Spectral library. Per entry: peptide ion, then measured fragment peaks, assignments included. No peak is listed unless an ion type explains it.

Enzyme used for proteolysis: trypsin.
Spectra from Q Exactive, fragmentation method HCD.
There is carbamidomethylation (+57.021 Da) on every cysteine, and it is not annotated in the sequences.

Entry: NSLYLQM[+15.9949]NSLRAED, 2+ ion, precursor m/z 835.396
(136.076 24) [immonium Y]
(202.083 57) [b2]
(297.158 34) [b3-H2O]
(315.166 100) [b3]
(478.231 25) [b4]
(490.224 24) [y4]
(804.387 47) [y7]
(951.417 43) [y8]
(1192.564 39) [y10]
(1355.629 61) [y11]
Match confidence: 99%